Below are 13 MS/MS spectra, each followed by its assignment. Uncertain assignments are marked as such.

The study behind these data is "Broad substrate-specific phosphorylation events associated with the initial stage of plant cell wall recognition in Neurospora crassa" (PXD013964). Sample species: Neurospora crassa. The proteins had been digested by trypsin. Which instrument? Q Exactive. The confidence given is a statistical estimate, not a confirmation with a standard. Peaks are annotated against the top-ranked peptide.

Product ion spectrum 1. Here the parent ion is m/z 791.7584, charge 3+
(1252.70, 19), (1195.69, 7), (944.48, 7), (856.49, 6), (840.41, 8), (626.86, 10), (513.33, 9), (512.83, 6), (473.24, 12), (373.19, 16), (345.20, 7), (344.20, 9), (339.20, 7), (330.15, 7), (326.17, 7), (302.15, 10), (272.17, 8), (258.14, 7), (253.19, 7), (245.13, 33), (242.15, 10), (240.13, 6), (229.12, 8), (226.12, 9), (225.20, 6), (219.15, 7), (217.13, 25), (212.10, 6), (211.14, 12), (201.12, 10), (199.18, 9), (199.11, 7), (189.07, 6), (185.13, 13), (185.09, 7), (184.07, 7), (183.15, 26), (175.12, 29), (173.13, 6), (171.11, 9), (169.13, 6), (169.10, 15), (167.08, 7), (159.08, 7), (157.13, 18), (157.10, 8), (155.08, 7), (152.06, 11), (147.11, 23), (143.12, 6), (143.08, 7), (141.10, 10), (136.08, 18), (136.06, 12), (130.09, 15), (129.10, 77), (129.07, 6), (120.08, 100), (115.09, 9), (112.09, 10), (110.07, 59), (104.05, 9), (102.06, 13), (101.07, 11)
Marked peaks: 102.06 (immonium E), 104.05 (immonium M), 112.09 (immonium R-17), 120.08 (immonium F), 129.10 (y1-18), 130.09 (y1-17), 136.08 (immonium Y), 147.11 (y1), 157.13 (a2), 185.13 (b2), 302.15 (int. IMG), 344.20 (int. PFV), 345.20 (a4), 373.19 (b4), 473.24 (int. PFVE), 626.86 (y13(2+)), 1252.70 (y13)
Putative IDs:
- AIMGLPFVEYPAIDRPSGGVGVK (prob. 0.90)
Mods: none; Matched intensity: 43%; Bonds covered: 4 of 22; Taxon: Neurospora crassa

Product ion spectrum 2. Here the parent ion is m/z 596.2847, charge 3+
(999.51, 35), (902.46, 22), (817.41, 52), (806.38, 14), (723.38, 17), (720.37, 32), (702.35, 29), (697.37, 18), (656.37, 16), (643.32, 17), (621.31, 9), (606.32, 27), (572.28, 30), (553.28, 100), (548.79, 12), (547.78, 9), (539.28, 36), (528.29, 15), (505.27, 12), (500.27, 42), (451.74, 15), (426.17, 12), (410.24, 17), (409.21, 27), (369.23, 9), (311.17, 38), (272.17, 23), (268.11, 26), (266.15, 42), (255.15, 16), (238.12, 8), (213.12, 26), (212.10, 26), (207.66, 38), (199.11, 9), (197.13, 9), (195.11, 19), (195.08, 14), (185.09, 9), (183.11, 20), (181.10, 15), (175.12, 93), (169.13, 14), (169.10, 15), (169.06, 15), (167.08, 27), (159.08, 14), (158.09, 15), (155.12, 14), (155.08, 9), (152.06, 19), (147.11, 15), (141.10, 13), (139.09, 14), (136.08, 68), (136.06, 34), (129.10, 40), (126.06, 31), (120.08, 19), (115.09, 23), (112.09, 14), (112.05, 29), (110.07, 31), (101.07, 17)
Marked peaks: 101.07 (immonium Q), 112.09 (immonium R-17), 136.08 (immonium Y), 158.09 (y1-17), 175.12 (y1), 183.11 (b2-98), 311.17 (b3-98), 409.21 (y7(2+)), 410.24 (b4-98), 505.27 (y4), 539.28 (b5-98), 606.32 (y5), 702.35 (b6-98), 720.37 (y6), 817.41 (y7)
Putative IDs:
- T(ph)VQVEYVAPNTTTQR (prob. 0.99)
Mods: phosphorylation on T1; Matched intensity: 32%; Bonds covered: 5 of 14; Taxon: Neurospora crassa

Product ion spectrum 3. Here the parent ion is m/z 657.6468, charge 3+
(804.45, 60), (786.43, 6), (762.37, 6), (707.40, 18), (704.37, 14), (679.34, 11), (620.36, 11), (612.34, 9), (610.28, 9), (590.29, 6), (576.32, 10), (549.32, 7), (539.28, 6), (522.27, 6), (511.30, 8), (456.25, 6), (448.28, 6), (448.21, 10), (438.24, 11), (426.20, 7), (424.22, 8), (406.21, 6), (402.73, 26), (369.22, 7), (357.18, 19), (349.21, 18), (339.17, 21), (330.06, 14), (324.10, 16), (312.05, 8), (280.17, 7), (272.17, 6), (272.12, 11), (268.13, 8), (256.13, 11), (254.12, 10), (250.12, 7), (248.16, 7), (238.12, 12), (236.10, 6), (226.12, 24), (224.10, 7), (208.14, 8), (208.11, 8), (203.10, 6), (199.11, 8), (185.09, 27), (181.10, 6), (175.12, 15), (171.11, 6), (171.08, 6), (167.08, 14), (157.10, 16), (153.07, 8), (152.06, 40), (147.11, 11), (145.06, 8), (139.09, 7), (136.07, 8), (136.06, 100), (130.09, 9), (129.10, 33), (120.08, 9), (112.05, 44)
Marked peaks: 129.10 (a2), 130.09 (y1-17), 139.09 (b2-18), 147.11 (y1), 157.10 (b2), 226.12 (b3-98), 238.12 (int. PSA-18), 248.16 (y2), 256.13 (int. PSA), 324.10 (b3), 349.21 (y3), 357.18 (int. TPSA), 402.73 (y8(2+)), 424.22 (b5-98), 448.28 (y4), 456.25 (int. PSATV), 549.32 (y5), 620.36 (y6), 679.34 (b8-98), 707.40 (y7), 786.43 (y8-18), 804.45 (y8)
Putative IDs:
- GVS(ph)PTPSATSTTPSATVTTK (prob. 0.70)
- GVSPTPSATS(ph)TTPSATVTTK (prob. 0.05)
- GVSPT(ph)PSATSTTPSATVTTK (prob. 0.05)
- something else (prob. 0.20)
The doubt is over which residue is modified.
Taxon: Neurospora crassa

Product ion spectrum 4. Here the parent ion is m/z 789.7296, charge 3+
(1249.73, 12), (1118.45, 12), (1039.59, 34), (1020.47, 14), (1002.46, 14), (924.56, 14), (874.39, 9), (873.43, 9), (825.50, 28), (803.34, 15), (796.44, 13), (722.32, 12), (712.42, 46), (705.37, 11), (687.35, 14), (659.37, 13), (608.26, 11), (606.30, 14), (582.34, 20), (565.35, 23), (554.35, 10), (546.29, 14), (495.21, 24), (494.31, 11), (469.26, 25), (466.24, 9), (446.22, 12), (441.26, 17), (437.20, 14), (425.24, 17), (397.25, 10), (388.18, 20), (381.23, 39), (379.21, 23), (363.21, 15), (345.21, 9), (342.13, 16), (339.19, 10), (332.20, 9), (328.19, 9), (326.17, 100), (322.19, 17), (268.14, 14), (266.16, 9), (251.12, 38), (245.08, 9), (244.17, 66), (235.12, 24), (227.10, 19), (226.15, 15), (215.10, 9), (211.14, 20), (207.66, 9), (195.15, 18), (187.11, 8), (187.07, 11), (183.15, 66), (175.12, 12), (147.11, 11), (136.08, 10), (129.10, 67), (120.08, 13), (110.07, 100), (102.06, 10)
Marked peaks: 102.06 (immonium E), 110.07 (immonium H), 120.08 (immonium F), 129.10 (y1-18), 147.11 (y1), 183.15 (int. PI-28), 187.07 (int. AD), 187.11 (int. DV-28), 211.14 (int. PI), 215.10 (int. DV), 226.15 (y2-18), 227.10 (int. EP), 235.12 (int. HP), 244.17 (y2), 245.08 (int. DE), 251.12 (b2), 266.16 (int. HK), 322.19 (int. ALH), 326.17 (int. PID), 328.19 (int. IDV), 332.20 (int. LFA), 342.13 (int. DEP), 363.21 (y3-18), 379.21 (b3), 381.23 (y3), 425.24 (int. PIDV), 446.22 (b9-98(2+)), 466.24 (b4), 469.26 (int. FALH), 494.31 (y4), 495.21 (b9(2+)), 565.35 (y5), 606.30 (b6-98), 608.26 (b11(2+)), 705.37 (b7-98), 712.42 (y6), 722.32 (b13(2+)), 803.34 (b7), 825.50 (y7), 924.56 (y8), 1020.47 (b10-98), 1039.59 (y9), 1118.45 (b10), 1249.73 (y11)
Putative IDs:
- (ac)-AHKSS(ph)AVADEPIDVLFALHPK (prob. 0.90)
- (ac)-AHKS(ph)SAVADEPIDVLFALHPK (prob. 0.05)
The doubt is over which residue is modified.
Mods: acetylation on the N-terminus and phosphorylation on S5; Matched intensity: 81%; Bonds covered: 16 of 20; Taxon: Neurospora crassa

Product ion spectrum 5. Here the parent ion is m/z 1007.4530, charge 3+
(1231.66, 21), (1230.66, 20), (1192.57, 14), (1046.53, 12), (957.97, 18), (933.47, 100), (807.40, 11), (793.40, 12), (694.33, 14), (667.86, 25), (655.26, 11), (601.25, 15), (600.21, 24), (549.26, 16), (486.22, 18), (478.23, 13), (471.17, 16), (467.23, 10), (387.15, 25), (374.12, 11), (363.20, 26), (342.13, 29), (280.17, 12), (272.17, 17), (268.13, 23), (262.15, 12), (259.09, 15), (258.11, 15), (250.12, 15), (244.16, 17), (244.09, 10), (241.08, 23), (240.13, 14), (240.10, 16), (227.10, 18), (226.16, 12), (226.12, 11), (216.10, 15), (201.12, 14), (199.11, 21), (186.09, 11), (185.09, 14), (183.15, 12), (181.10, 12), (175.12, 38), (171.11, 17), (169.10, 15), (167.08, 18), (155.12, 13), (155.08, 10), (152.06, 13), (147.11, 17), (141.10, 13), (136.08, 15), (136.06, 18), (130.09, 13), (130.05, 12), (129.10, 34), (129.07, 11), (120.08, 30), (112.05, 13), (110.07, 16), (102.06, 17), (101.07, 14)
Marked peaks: 110.07 (immonium H), 175.12 (y1), 262.15 (y2), 363.20 (y3), 467.23 (y9(2+)), 478.23 (y4), 549.26 (y5), 694.33 (b7), 793.40 (b8), 933.47 (y9), 1046.53 (y10), 1192.57 (b12)
Putative IDs:
- HGSLNANVNDAVTNS(ph)DPTSIPSSLADTSR (prob. 0.35)
- HGSLNANVNDAVTNSDPTS(ph)IPSSLADTSR (prob. 0.25)
- HGSLNANVNDAVTNSDPT(ph)SIPSSLADTSR (prob. 0.20)
- HGSLNANVNDAVT(ph)NSDPTSIPSSLADTSR (prob. 0.10)
The doubt is over which residue is modified.
Taxon: Neurospora crassa

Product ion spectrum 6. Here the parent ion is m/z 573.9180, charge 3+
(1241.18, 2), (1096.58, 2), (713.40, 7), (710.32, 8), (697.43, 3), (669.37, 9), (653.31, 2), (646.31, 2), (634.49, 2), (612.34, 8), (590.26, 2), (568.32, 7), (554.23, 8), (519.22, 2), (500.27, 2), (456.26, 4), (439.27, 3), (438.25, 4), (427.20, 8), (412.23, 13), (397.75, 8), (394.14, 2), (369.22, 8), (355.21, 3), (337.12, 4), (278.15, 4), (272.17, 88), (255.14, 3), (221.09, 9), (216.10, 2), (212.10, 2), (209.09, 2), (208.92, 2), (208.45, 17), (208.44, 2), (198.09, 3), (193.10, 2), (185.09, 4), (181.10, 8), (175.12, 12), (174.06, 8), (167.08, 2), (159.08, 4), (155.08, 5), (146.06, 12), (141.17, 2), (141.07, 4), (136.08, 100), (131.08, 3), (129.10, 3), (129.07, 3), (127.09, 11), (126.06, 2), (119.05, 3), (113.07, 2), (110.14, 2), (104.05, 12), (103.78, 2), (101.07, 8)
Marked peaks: 101.07 (immonium Q), 104.05 (immonium M), 129.07 (int. GA), 131.08 (int. GT-28), 136.08 (immonium Y), 141.07 (int. GT-18), 146.06 (a1), 159.08 (int. GT), 174.06 (b1), 175.12 (y1), 193.10 (int. YG-28), 198.09 (int. GTG-18), 216.10 (int. GTG), 221.09 (int. YG), 255.14 (y2-17), 272.17 (y2), 337.12 (b2), 355.21 (y3-98), 394.14 (b3), 456.26 (y4-98), 554.23 (y4), 612.34 (y6-98), 710.32 (y6)
Putative IDs:
- (ac)-MYGTGTGAQTGVTT(ph)PR (prob. 0.95)
Mods: acetylation on the N-terminus and phosphorylation on T14; Matched intensity: 65%; Bonds covered: 7 of 15; Taxon: Neurospora crassa

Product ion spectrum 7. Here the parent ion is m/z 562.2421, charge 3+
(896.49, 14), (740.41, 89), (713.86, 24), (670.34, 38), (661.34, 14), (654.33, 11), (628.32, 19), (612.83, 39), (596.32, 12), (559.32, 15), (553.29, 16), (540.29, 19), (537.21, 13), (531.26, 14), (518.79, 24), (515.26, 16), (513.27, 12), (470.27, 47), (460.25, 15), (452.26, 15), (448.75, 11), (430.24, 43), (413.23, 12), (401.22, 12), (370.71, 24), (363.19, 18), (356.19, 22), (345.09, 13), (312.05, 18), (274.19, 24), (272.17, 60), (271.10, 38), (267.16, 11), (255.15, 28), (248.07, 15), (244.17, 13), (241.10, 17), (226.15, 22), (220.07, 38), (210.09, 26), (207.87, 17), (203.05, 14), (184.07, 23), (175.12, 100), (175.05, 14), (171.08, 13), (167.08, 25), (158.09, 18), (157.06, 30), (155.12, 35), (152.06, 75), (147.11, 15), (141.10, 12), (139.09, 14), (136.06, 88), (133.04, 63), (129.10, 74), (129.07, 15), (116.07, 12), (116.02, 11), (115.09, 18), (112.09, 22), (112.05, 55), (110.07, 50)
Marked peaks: 112.09 (immonium R-17), 133.04 (a1), 158.09 (y1-17), 175.12 (y1), 220.07 (a2), 248.07 (b2), 255.15 (y2-17), 272.17 (y2), 345.09 (b3-18), 356.19 (y3-17), 452.26 (y4-18), 470.27 (y4), 518.79 (y10-98(2+)), 596.32 (y6-98), 612.83 (y12-98(2+)), 670.34 (y13-98(2+)), 713.86 (y14-98(2+))
Putative IDs:
- C(cam)SDTSGLNRGS(ph)PTPR (prob. 0.95)
Mods: carbamidomethylation on C1 and phosphorylation on S11; Matched intensity: 33%; Bonds covered: 4 of 14; Taxon: Neurospora crassa

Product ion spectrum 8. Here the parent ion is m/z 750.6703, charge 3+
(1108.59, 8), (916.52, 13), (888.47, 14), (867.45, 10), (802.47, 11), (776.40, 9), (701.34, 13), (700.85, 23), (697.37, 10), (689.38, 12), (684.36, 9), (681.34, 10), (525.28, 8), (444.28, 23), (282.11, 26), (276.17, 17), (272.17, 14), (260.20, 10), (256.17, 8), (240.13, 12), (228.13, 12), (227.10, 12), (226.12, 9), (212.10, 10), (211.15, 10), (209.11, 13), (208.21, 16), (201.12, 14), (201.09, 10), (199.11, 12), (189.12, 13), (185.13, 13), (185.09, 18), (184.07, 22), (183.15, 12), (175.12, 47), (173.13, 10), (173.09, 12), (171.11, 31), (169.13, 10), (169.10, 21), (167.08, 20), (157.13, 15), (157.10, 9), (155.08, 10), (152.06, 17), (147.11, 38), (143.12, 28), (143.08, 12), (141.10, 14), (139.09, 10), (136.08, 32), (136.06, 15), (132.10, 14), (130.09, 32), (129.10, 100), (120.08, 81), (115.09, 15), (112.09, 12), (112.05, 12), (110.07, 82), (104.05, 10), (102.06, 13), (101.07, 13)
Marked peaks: 104.05 (immonium M), 110.07 (immonium H), 129.10 (y1-18), 130.09 (y1-17), 136.08 (immonium Y), 147.11 (y1), 167.08 (b2-98), 260.20 (y2), 282.11 (b3-98), 444.28 (y4), 689.38 (y7), 802.47 (y8), 916.52 (y9)
Putative IDs:
- S(ph)PDAHADLYM(ox)HNLSASPSLK (prob. 0.70)
- SPDAHADLY(ph)M(ox)HNLSASPSLK (prob. 0.20)
The doubt is over which residue is modified.
Taxon: Neurospora crassa

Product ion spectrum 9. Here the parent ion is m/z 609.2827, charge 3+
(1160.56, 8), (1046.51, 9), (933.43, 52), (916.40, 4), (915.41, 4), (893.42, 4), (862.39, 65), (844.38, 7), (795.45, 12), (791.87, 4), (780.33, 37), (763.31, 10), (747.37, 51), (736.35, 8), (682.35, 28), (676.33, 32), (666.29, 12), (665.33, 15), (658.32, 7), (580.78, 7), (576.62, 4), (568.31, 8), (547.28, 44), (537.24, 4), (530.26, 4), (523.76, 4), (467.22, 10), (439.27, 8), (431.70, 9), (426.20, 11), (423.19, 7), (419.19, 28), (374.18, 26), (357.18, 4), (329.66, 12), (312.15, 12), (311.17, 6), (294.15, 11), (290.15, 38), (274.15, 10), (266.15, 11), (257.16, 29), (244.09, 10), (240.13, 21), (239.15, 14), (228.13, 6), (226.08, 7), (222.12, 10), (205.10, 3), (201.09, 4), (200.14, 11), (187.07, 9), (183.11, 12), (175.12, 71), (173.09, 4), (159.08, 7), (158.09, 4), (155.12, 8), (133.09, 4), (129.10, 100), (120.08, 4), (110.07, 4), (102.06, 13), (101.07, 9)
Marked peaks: 101.07 (immonium Q), 102.06 (immonium E), 120.08 (b2-18(2+)), 158.09 (y1-17), 159.08 (int. AD-28), 173.09 (int. AE-28), 175.12 (y1), 187.07 (int. AD), 200.14 (int. NL-28), 201.09 (int. AE), 226.08 (int. EN-18), 228.13 (int. NL), 239.15 (b2-18), 240.13 (b2-17), 244.09 (int. EN), 257.16 (b2), 274.15 (y4(2+)), 290.15 (y2), 329.66 (y5-18(2+)), 357.18 (int. LEN), 374.18 (y6(2+)), 419.19 (y3), 423.19 (y7-17(2+)), 431.70 (y7(2+)), 439.27 (b4-98), 467.22 (y8(2+)), 523.76 (y9(2+)), 530.26 (y4-17), 537.24 (b4), 547.28 (y4), 568.31 (b5-98), 576.62 (precursor-98(3+)), 580.78 (y10(2+)), 658.32 (y5-18), 666.29 (b5), 676.33 (y5), 682.35 (b6-98), 736.35 (y13-98(2+)), 747.37 (y6), 763.31 (b6-17), 780.33 (b6), 795.45 (b7-98), 844.38 (y7-18), 862.39 (y7), 893.42 (b7), 915.41 (y8-18), 916.40 (y8-17), 933.43 (y8), 1046.51 (y9), 1160.56 (y10)
Putative IDs:
- KQS(ph)LENLADAEKEDR (prob. 0.99)
Mods: phosphorylation on S3; Matched intensity: 79%; Bonds covered: 12 of 14; Taxon: Neurospora crassa

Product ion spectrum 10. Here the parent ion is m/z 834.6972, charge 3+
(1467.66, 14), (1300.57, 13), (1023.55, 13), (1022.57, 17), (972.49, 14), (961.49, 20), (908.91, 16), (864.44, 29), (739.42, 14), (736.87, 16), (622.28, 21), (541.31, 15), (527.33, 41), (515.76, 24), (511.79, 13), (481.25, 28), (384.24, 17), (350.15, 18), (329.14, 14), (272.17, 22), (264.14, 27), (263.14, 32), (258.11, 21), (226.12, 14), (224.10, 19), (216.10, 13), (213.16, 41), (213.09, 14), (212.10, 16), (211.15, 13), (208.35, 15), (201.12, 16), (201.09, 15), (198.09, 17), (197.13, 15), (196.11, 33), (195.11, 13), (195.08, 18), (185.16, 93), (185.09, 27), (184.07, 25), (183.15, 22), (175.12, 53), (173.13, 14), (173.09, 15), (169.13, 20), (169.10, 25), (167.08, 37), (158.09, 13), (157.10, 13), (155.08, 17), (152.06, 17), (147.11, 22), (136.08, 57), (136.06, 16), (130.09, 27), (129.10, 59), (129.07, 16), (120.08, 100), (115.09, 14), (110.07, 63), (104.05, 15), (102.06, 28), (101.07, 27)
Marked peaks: 101.07 (a2), 102.06 (immonium E), 104.05 (immonium M), 120.08 (immonium F), 129.07 (b2), 158.09 (y1-17), 175.12 (y1), 258.11 (b3), 329.14 (b4), 481.25 (y9(2+)), 515.76 (y10-98(2+)), 864.44 (y8), 961.49 (y9)
Putative IDs:
- AGEALQQVTS(ph)DPPS(ph)PPGMGSFLR (prob. 0.65)
- AGEALQQVT(ph)SDPPS(ph)PPGMGSFLR (prob. 0.20)
- something else (prob. 0.15)
The doubt is over which residue is modified.
Taxon: Neurospora crassa

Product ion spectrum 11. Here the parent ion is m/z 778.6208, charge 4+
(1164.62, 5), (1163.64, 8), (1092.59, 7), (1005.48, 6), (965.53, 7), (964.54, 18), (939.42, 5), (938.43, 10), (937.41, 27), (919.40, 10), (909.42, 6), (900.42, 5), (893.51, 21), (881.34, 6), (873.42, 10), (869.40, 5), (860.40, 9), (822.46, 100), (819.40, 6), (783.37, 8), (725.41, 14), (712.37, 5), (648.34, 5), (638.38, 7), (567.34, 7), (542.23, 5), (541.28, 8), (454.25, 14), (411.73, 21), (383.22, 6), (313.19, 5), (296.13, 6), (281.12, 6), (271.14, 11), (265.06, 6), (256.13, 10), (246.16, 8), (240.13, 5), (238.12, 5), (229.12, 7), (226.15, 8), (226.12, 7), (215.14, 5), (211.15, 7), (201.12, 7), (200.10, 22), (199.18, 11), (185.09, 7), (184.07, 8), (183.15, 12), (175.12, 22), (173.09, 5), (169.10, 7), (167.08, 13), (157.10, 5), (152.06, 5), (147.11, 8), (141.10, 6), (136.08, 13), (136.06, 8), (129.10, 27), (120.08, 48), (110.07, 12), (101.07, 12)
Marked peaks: 101.07 (immonium Q), 110.07 (immonium H), 136.08 (immonium Y), 141.10 (int. AP-28), 157.10 (int. PS-28), 167.08 (int. PS-18), 169.10 (int. AP), 173.09 (int. TA), 175.12 (y1), 183.15 (int. LP-28), 185.09 (int. PS), 200.10 (int. AQ), 201.12 (int. SL), 211.15 (int. LP), 215.14 (int. TI), 238.12 (int. APS-18), 240.13 (int. AAP), 256.13 (int. APS), 265.06 (int. PS(ph)), 271.14 (int. AQA), 313.19 (int. IAQ), 383.22 (y3), 411.73 (y8(2+)), 454.25 (y4), 567.34 (y5), 638.38 (y6), 725.41 (y7), 822.46 (y8), 869.40 (b17-98(2+)), 873.42 (b9-64), 893.51 (y9), 909.42 (a9), 919.40 (b9-18), 937.41 (b9), 964.54 (y10), 1092.59 (y11), 1163.64 (y12)
Putative IDs:
- KTMM(ox)DGGSLPS(ph)PTYTATIAQAAPSAIAAHR (prob. 0.50)
- KTMM(ox)DGGSLPSPT(ph)YTATIAQAAPSAIAAHR (prob. 0.10)
- KTM(ox)MDGGSLPSPT(ph)YTATIAQAAPSAIAAHR (prob. 0.10)
- KTMM(ox)DGGSLPSPTYT(ph)ATIAQAAPSAIAAHR (prob. 0.10)
- something else (prob. 0.20)
The doubt is over which residue is modified.

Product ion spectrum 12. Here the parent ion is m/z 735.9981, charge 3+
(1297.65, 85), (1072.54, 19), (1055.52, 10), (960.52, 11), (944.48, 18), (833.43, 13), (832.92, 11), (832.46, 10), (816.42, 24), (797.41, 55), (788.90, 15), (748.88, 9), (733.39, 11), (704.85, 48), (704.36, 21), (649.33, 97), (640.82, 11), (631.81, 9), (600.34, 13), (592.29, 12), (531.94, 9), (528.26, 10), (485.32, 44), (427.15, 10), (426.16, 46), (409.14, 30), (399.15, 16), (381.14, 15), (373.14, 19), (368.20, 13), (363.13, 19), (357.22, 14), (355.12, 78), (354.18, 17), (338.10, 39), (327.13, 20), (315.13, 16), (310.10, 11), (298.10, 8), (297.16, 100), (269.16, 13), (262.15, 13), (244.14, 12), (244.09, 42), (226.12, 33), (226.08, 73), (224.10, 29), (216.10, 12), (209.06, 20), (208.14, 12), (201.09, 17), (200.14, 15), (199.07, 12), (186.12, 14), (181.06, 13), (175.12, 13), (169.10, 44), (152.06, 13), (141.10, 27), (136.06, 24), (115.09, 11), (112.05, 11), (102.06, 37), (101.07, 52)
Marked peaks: 101.07 (immonium Q), 102.06 (a1), 141.10 (int. AP-28), 169.10 (int. AP), 175.12 (y1), 201.09 (int. EA), 216.10 (a2), 226.08 (b2-18), 226.12 (int. QP), 244.09 (b2), 244.14 (y2-98), 297.16 (int. PAQ), 315.13 (int. NEA), 354.18 (int. QPQ), 355.12 (b3-18), 357.22 (y3-98), 368.20 (int. APAQ), 373.14 (b3), 426.16 (b4-18), 427.15 (b4-17), 485.32 (y4-98), 600.34 (y5-98), 649.33 (y11-98(2+)), 748.88 (y13-98(2+)), 797.41 (y14-98(2+)), 816.42 (y7-98), 832.92 (y15-98(2+)), 833.43 (y15-98(2+) isotope), 944.48 (y8-98), 1072.54 (y9-98), 1297.65 (y11-98)
Putative IDs:
- ENEAAPAQPQQQSEDKIS(ph)R (prob. 0.99)
Mods: phosphorylation on S18; Matched intensity: 67%; Bonds covered: 3 of 18; Taxon: Neurospora crassa

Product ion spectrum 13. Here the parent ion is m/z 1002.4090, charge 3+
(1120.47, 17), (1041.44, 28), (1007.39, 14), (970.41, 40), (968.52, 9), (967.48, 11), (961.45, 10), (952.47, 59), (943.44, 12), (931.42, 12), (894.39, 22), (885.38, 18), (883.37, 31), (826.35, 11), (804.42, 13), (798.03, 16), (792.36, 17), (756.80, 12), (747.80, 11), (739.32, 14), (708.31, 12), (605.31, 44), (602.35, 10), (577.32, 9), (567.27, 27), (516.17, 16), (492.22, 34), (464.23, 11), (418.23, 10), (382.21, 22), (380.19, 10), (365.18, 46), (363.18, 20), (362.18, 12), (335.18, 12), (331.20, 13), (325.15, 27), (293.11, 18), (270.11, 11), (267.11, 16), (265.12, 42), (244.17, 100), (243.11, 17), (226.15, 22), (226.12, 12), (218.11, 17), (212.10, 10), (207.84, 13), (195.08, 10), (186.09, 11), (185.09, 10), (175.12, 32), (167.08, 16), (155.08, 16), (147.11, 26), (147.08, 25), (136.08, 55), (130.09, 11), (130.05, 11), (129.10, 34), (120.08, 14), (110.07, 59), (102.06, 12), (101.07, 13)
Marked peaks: 101.07 (immonium Q), 102.06 (immonium E), 110.07 (immonium H), 129.10 (y1-18), 130.09 (y1-17), 136.08 (immonium Y), 147.11 (y1), 226.12 (int. PGA), 226.15 (y2-18), 244.17 (y2), 270.11 (b3), 331.20 (y3), 363.18 (int. PGAH), 418.23 (y4), 492.22 (int. PGAHE), 516.17 (b5), 602.35 (y6), 605.31 (int. PGAHEL), 894.39 (y17-98(2+)), 967.48 (y9), 1007.39 (b10), 1120.47 (b11)
Putative IDs:
- (pyro)-QGTMDPGAHELPGS(ph)DTEDHYSDAISSPK (prob. 0.55)
- (pyro)-QGTMDPGAHELPGSDT(ph)EDHYSDAISSPK (prob. 0.30)
The doubt is over which residue is modified.
Taxon: Neurospora crassa